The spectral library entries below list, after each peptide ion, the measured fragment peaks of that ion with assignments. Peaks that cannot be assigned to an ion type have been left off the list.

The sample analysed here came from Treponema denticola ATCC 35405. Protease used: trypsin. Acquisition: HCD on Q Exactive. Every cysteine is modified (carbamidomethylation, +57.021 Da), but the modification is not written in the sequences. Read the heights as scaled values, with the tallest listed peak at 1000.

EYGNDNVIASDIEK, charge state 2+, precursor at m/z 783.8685
129.102,270 = y1-H2O+|130.086,145 = y1-NH3+|136.076,627 = immonium Y|147.113,315 = y1+|
258.145,348 = y2-H2O+|265.118,1000 = a2+|274.103,173 = ASD internal|275.103,502 = b2-H2O+|
276.156,388 = y2+|387.188,370 = IASD internal|389.240,289 = y3+|401.144,271 = GNDN internal|
504.267,207 = y4+|561.194,241 = b5-H2O+|591.299,483 = y5+|662.336,910 = y6+|
774.305,166 = b7-H2O+|775.420,822 = y7+|874.487,197 = y8+|988.533,130 = y9+
Confidence: near certain

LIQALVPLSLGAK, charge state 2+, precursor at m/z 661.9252
129.102,185 = y1-H2O+|130.087,56 = y1-NH3+|147.113,109 = y1+|172.108,101 = QA-CO internal|
183.149,108 = PL-CO internal|185.129,67 = AL internal|199.181,503 = a2+|200.103,167 = QA internal|
201.124,142 = y2-NH3+|211.144,98 = PL internal|218.151,48 = y2+|227.176,156 = b2+|
242.150,100 = IQ internal|258.144,52 = y3-NH3+|275.171,191 = y3+|280.166,112 = PLS-H2O internal|
284.197,39 = ALV internal|298.176,173 = PLS internal|313.187,292 = IQA internal|329.182,42 = SLGA internal|
343.216,45 = y7++|355.234,153 = b3+|381.251,43 = ALVP internal|388.256,134 = y4+|
412.256,50 = QALV internal|426.274,119 = b4+|468.285,40 = PLSLG internal|475.288,281 = y5+|
539.835,64 = y11-H2O++|588.372,59 = y6+|667.415,55 = y7-H2O+|685.425,1000 = y7+|
784.493,210 = y8+|897.578,111 = y9+|968.615,105 = y10+|1079.647,41 = y11-NH3+
Confidence: near certain

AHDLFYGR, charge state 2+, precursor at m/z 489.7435
120.081,381 = immonium F|136.076,282 = immonium Y|158.093,196 = y1-NH3+|175.119,322 = y1+|
181.109,634 = a2+|201.124,159 = DL-CO internal|209.104,987 = b2+|215.114,192 = y2-NH3+|
221.091,26 = YG internal|225.099,18 = HD-CO internal|229.118,230 = DL internal|232.141,94 = y2+|
233.166,48 = LF-CO internal|253.093,304 = HD internal|261.159,81 = LF internal|283.144,165 = FY-CO internal|
306.119,118 = b3-H2O+|311.140,58 = FY internal|324.131,277 = b3+|366.177,19 = HDL internal|
376.188,163 = DLF internal|378.177,285 = y3-NH3+|395.204,153 = y3+|454.224,121 = y7++|
525.246,67 = y4-NH3+|542.273,320 = y4+|655.357,742 = y5+|753.362,58 = y6-NH3+|
770.383,1000 = y6+
Confidence: near certain

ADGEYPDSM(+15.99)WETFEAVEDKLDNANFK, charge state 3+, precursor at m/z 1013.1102
120.081,389 = immonium F|129.102,367 = y1-H2O+|130.086,108 = y1-NH3+|136.076,699 = immonium Y|
147.113,203 = y1+|159.077,221 = a2+|159.092,179 = immonium W|173.056,122 = DG internal|
185.092,112 = PD-CO internal|187.072,1000 = b2+|213.087,273 = PD internal|235.075,122 = SM(+15.99) internal|
244.093,599 = b3+|249.124,95 = TF internal|277.118,186 = FE internal|282.109,120 = PDS-H2O internal|
284.088,144 = DGE-H2O internal|293.113,228 = EY internal|294.181,243 = y2+|300.119,306 = PDS internal|
302.098,440 = DGE internal|316.131,107 = WE internal|345.141,305 = a4+|350.136,331 = GEY internal|
355.125,224 = b4-H2O+|373.135,489 = b4+|391.198,86 = y3-NH3+|408.225,190 = y3+|
447.153,357 = PDSM(+15.99) internal|465.162,99 = DGEY internal|479.263,144 = y4+|593.305,380 = y5+|
633.232,149 = PDSM(+15.99)W internal|708.333,276 = y6+|762.276,170 = PDSM(+15.99)WE internal|821.417,291 = y7+|
949.512,265 = y8+|1047.503,83 = y9-NH3+|1064.538,206 = y9+|1193.581,299 = y10+|
1292.649,172 = y11+|1363.686,216 = y12+|1492.731,152 = y13+|1639.802,136 = y14+|
1740.843,150 = y15+
Confidence: near certain